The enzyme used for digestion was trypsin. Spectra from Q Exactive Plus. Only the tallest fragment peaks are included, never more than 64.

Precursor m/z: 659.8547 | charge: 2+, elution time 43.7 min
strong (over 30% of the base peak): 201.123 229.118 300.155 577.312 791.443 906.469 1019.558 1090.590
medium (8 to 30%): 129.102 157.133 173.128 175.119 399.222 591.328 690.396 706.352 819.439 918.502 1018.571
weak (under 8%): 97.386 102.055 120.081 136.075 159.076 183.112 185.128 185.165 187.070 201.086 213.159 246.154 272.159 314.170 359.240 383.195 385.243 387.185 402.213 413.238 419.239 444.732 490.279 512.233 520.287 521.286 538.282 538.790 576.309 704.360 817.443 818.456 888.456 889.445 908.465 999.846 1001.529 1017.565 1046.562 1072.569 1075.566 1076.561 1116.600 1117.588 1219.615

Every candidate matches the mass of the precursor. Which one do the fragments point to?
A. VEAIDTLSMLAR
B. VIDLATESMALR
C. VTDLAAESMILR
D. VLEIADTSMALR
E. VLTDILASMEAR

A
Match counts for b and y ions: 13 for A, 7 for B, 4 for C, 6 for D and 4 for E.

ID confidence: near certain
Ions assigned: 102.055: Imm-E, 157.133: int. AI-CO, 175.119: y1, 185.128: int. AI, 201.086: int. EA, 201.123: a2, 229.118: b2, 246.154: y2, 272.159: a3, 300.155: b3, 314.170: int. EAI, 359.240: y3, 385.243: a4, 413.238: b4, 444.732: y8-H2O²⁺, 490.279: y4, 577.312: y5, 690.396: y6, 791.443: y7, 888.456: y8-H2O, 889.445: y8-NH3, 906.469: y8, 1019.558: y9, 1090.590: y10